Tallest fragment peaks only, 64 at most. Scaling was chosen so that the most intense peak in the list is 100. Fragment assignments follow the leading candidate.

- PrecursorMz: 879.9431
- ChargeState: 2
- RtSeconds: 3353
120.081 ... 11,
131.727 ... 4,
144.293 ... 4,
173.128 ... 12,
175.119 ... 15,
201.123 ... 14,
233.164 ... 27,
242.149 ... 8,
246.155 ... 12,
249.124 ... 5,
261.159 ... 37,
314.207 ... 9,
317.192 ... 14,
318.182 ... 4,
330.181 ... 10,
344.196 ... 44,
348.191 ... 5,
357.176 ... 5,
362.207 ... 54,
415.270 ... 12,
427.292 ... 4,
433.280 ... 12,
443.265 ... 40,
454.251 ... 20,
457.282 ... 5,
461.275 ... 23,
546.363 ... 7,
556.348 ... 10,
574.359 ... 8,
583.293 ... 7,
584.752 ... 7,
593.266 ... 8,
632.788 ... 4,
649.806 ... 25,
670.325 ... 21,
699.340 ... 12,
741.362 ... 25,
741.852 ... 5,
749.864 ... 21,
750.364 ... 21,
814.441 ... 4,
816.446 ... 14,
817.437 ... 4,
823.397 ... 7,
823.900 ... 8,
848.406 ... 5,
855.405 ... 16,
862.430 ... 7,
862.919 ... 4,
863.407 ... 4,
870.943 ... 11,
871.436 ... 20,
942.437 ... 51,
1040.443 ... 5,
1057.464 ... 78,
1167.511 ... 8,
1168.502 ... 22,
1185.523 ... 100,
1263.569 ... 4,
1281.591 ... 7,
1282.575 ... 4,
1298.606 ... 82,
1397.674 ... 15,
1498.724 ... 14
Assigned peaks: 175.119 y1 +R, 246.155 y2 +A, 317.192 y3 +A, 454.251 y4 +H, 583.293 y5 +E, 670.325 y6 +S, 741.362 y7 +A, 855.405 y8 +N, 942.437 y9 +S, 1057.464 y10 +D, 1185.523 y11 +Q, 593.266 y11^2, 1298.606 y12 +L, 649.806 y12^2, 1397.674 y13 +V, 699.340 y13^2, 1498.724 y14 +T, 749.864 y14^2, 823.397 y15^2 +F, 261.159 b2 +LF, 362.207 b3 +T, 461.275 b4 +V, 574.359 b5 +L, 817.437 b7 +QD, 1040.443 y10-NH3, 1167.511 y11-H2O, 1168.502 y11-NH3, 584.752 y11-NH3^2, 344.196 b3-H2O, 443.265 b4-H2O, 556.348 b5-H2O, 233.164 a2, 433.280 a4, 546.363 a5, 870.943 p-H2O^2, 173.128 internal-TV-CO, 201.123 internal-TV, 242.149 internal-LQ, 249.124 internal-FT, 314.207 internal-TVL, 330.181 internal-FTV-H2O, 348.191 internal-FTV, 357.176 internal-LQD, 120.081 imm(F), 750.364 y14^2+i, 823.900 y15^2+i
Possible peptides:
1. LFTVLQDSNASEHAAR | almost certain, 99%
Elemental formula: C75H119N23O26 | Calculated monoisotopic mass: 1757.8697 Da | Precursor mass error: +1.1 ppm | Intensity explained: 89% | Backbone bonds with an ion: 15 of 15 | Organism: Bacteroides intestinalis | Order taken from the database: none

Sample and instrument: Proteolysis: trypsin. Setup: Orbitrap Exploris 480, HCD.